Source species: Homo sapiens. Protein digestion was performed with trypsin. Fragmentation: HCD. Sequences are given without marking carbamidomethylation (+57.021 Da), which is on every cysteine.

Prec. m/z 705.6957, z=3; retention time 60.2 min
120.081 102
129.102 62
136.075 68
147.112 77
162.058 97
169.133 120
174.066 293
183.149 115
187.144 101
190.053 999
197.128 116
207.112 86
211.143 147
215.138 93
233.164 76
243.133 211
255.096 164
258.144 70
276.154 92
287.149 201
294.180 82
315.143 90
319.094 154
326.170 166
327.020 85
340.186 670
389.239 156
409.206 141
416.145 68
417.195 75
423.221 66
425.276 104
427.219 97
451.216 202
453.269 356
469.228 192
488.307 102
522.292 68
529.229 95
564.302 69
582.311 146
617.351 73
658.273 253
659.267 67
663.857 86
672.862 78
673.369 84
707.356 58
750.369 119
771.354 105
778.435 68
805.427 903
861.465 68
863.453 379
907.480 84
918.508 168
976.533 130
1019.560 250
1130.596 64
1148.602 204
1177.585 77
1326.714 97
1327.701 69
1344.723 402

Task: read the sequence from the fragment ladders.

The precursor at m/z 705.6957 with charge 3+ has a neutral mass of 2114.065 Da.

The y series goes from the C-terminus, and its starting value is water plus a proton (19.018):
y1 147.112: +128.094 = K
y2 276.154: +129.042 = E
y3 389.239: +113.085 = L/I
y4 488.307: +99.068 = V
y5 617.351: +129.044 = E
y7 805.427: +188.076 = possibly G + M, or S + T
y8 918.508: +113.081 = L/I
y9 1019.560: +101.052 = T
y10 1148.602: +129.042 = E
y12 1344.723: +196.121 = possibly P + V
From the last y ion up to MH+: 770.35 = residues not identified by this step

Reading from the N-terminal end, the b series starts at a proton (1.007):
b1 190.053: +189.046 = M(+15.99) with the terminal +42.01
b2 319.094: +129.041 = E
b3 416.145: +97.051 = P
b4 529.229: +113.084 = L/I
b5 658.273: +129.044 = E
b6 771.354: +113.081 = L/I

Partial sequence: [Acetyl]-M[Oxidation]EPLEL<196.121>ETL<188.076>EVLEK. Each L may be isoleucine.

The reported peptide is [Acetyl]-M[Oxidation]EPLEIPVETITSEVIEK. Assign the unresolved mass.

PV accounts for the 196.121 gap (calc. 196.121).
TS accounts for the 188.076 gap (calc. 188.080).
Whole peptide: calculated 2114.070 Da, measured 2114.065.

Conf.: 99%
Assigned peaks: {"147.112": "y1+", "276.154": "y2+", "389.239": "y3+", "488.307": "y4+", "617.351": "y5+", "805.427": "y7+", "918.508": "y8+", "1019.560": "y9+", "1148.602": "y10+", "1344.723": "y12+", "672.862": "y12++", "190.053": "b1+", "319.094": "b2+", "416.145": "b3+", "529.229": "b4+", "658.273": "b5+", "771.354": "b6+", "129.102": "y1-H2O+", "258.144": "y2-H2O+", "1130.596": "y10-H2O+", "1326.714": "y12-H2O+", "1327.701": "y12-NH3+", "663.857": "y12-H2O++", "255.096": "b2-CH4SO+", "707.356": "b6-CH4SO+", "162.058": "a1+", "169.133": "int(PV-CO)", "183.149": "int(PL-CO)", "187.144": "int(TI-CO)", "197.128": "int(PV)", "211.143": "int(PL)", "215.138": "int(TI)", "243.133": "int(LE)", "326.170": "int(PVE)", "340.186": "int(EPL)", "417.195": "int(TSEV)", "427.219": "int(PVET)", "453.269": "int(PLEI)", "469.228": "int(EPLE)", "673.369": "y12++ 13C"}